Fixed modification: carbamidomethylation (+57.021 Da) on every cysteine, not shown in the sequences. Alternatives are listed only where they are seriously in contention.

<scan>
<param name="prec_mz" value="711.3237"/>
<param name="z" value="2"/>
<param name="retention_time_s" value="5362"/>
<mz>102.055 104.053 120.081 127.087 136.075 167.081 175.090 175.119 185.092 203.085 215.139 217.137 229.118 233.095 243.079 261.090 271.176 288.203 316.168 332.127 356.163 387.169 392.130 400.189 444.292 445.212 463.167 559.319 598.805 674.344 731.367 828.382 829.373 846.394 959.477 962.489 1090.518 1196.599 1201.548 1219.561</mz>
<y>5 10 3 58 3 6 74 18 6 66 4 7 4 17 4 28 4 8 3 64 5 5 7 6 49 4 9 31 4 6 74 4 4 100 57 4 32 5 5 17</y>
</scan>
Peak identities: [(102.055, "imm(E)"), (104.053, "imm(M)"), (175.090, "a2"), (175.119, "y1"), (203.085, "b2"), (229.118, "internal LD"), (233.095, "internal ME-CO"), (243.079, "internal ME-H2O"), (261.090, "internal ME"), (271.176, "y2-NH3"), (288.203, "y2"), (332.127, "b3"), (392.130, "internal MEM"), (444.292, "y4"), (463.167, "b4"), (559.319, "y5"), (674.344, "y6"), (731.367, "y7"), (828.382, "y8-H2O"), (829.373, "y8-NH3"), (846.394, "y8"), (959.477, "y9"), (1090.518, "y10"), (1201.548, "y11-H2O"), (1219.561, "y11")]
Peptide: AMEMLDGDDGVLR
Confidence: 99%
Alternative assignments: none
Calculated mass: 1420.6327 Da
Precursor mass error: +0.1 ppm
Share of listed intensity explained: 85%
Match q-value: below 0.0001
From protein: Cpne1 protein (CPNE1, E6ZGF6)
Organism: Dicentrarchus labrax
Measured neutral mass: 1420.633 Da
Order not shown by the fragments: A1-M2, G10-V11

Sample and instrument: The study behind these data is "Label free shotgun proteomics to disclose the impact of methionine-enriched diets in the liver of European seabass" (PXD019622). The sample material stems from Dicentrarchus labrax. Experimental condition: material: liver; time: 85 days of feeding. Enzyme used for proteolysis: trypsin. Run on Q Exactive.